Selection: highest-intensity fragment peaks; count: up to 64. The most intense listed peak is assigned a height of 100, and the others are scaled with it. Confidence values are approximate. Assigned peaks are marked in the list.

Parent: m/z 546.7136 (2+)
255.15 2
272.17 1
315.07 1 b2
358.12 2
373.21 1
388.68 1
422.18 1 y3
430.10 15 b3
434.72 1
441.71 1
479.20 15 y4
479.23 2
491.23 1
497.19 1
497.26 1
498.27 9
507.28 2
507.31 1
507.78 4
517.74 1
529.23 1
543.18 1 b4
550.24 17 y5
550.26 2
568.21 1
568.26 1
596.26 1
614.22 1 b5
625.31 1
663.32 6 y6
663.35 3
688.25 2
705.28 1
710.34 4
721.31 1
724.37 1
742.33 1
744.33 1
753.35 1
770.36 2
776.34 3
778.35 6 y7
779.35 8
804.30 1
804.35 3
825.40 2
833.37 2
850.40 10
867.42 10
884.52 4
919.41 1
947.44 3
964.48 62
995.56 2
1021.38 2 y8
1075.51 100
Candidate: AY[+79.9663]DLAGSC[+57.0215]R
Probability correct: 99%
Mods: phosphorylation on Y2 and carbamidomethylation on C8
Calculated mass: 1091.4107 Da
Precursor error: +1.8 ppm
Matched intensity: 20%
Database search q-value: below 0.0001
Observed mass: 1091.413 Da
Order not shown by the fragments: S7-R9

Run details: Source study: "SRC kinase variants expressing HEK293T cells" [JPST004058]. Sample from Homo sapiens. Recorded for this sample: strain: HEK293T; material: cell lysate; extract: TiO2 phosphopeptide enrichment. Proteins were subjected to digestion with trypsin.